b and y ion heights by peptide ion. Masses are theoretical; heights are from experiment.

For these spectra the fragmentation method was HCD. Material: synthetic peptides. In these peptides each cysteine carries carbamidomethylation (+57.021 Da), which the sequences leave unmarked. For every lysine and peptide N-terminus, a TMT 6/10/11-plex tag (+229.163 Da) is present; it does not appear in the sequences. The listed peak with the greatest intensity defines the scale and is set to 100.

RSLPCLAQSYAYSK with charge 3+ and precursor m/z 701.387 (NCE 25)
293.6974[3] b3^2
313.6892[5] y3^2
342.2237[1] b4^2
376.2757[19] y1
386.2713[2] b1
422.2390[5] b5^2
430.7394[2] y5^2
463.3078[53] y2
473.3033[2] b2
474.2554[2] y6^2
478.7811[12] b6^2
514.2996[33] b7^2
538.2847[6] y7^2
578.3289[70] b8^2
586.3874[7] b3
621.8450[59] b9^2
626.3711[77] y3
630.3453[3] y9^2
697.4082[67] y4
703.3766[63] b10^2
738.8951[100] b11^2
758.8870[7] y11^2
815.4290[3] y12^2
820.4268[40] b12^2
843.4708[3] b5
860.4716[33] y5
863.9429[15] b13^2
947.5035[37] y6
956.5549[5] b6
1027.5920[11] b7
1075.5621[14] y7
1146.5992[6] y8
1155.6506[8] b8
1242.6826[6] b9
1405.7460[2] b10
1476.7831[2] b11

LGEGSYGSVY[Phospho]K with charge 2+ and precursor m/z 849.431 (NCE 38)
343.2543[100] b1
376.2757[85] y1
400.2757[52] b2
529.3184[87] b3
586.3398[36] b4
619.3054[53] y2
673.3718[47] b5
718.3738[20] y3
805.4058[25] y4
836.4351[31] b6
862.4273[43] y5
893.4566[25] b7
980.4886[31] b8
1025.4906[19] y6
1079.5570[18] b9
1112.5227[7] y7
1169.5441[21] y8
1298.5867[2] y9
1322.5867[8] b10
1355.6082[22] y10

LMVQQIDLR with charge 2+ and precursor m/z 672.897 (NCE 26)
175.1190[9] y1
288.2030[100] y2
343.2543[22] b1
403.2299[2] y3
474.2948[6] b2
573.3632[6] b3
644.3726[3] y5
701.4218[4] b4
772.4312[3] y6
829.4803[5] b5
871.4996[4] y7
942.5644[4] b6
1002.5401[7] y8
1057.5913[73] b7
1170.6754[3] b8

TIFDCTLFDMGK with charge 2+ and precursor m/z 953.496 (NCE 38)
331.2179[93] b1
376.2757[27] y1
433.2972[49] y2
444.3019[61] b2
564.3377[100] y3
591.3704[21] b3
679.3646[36] y4
706.3973[83] b4
826.4330[34] y5
866.4280[18] b5
967.4756[24] b6
1040.5648[9] y7
1080.5597[17] b7
1200.5955[26] y8
1227.6282[7] b8
1315.6224[11] y9
1342.6550[29] b9
1462.6908[14] y10
1473.6956[3] b10
1575.7749[5] y11

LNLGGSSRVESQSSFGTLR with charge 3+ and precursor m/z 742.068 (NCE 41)
175.1190[100] y1
288.2030[20] y2
343.2543[38] b1
446.2722[15] y4
457.2972[59] b2
507.7983[21] b8^2
570.3813[15] b3
593.3406[18] y5
621.8538[15] b10^2
627.4027[12] b4
680.3726[21] y6
684.4242[21] b5
729.3991[10] b12^2
767.4046[25] y7
771.4562[24] b6
772.9152[8] b13^2
816.4312[29] b14^2
827.9108[18] y16^2
884.4528[12] y17^2
889.9653[11] b15^2
895.4632[14] y8
918.4761[28] b16^2
941.4743[23] y18^2
968.9999[10] b17^2
982.4952[33] y9
1111.5378[23] y10
1210.6062[13] y11

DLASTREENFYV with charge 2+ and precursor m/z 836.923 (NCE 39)
118.0863[2] y1
281.1496[11] y2
345.1971[100] b1
437.2532[9] b6^2
458.2812[28] b2
501.7745[3] b7^2
529.3184[36] b3
566.2958[9] b8^2
616.3503[20] b4
623.3173[12] b9^2
696.8515[3] b10^2
717.3980[8] b5
778.3831[4] b11^2
956.4472[1] y7
1057.4949[1] y8
1144.5270[2] y9
1215.5641[3] y10
1245.6273[2] b9
1328.6481[12] y11

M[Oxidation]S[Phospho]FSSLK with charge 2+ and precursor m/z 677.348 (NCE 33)
376.2757[82] y1
377.2056[47] b1
489.3598[34] y2
544.2040[19] b2
576.3918[52] y3
663.4238[69] y4
778.3044[3] b4
810.4922[100] y5
977.4906[9] y6